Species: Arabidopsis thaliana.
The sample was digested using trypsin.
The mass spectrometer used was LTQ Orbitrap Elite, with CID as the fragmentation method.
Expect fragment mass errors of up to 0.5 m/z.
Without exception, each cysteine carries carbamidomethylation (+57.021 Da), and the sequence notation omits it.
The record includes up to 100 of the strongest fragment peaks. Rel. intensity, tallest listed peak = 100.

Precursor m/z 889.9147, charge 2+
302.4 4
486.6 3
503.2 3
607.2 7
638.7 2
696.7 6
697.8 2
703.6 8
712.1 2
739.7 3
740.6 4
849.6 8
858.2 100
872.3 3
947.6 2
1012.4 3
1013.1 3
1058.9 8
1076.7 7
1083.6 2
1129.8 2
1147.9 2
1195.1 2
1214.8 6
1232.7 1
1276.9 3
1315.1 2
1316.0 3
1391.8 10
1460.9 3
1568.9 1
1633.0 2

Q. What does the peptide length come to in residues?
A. Residues: 15.

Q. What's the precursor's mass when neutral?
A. Subtract 1.00728 from the m/z and multiply the result by 2: 1777.815 Da.

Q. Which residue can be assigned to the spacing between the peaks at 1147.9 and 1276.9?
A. It works out to 129.0, which fits glutamate (E) (residue mass 129.0).

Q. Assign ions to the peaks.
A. y6 (703.6); y8 +ED (947.6); y12 2+ (739.7); b3 +ATE (302.4); b9 (1076.7); b10 +A (1147.9); b11 +E (1276.9); b12 +D (1391.8); b12 2+ (696.7); b14 +LQ (1633.0); y4-NH3 (486.6); y10-NH3 (1214.8); y12-NH3 (1460.9); b10-H2O (1129.8); b9-H2O or y9-NH3 (1058.9)

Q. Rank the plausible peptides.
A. ATEVM(+15.99)RQEDAEDLQK
Probability: 99%
Other possibilities: none in contention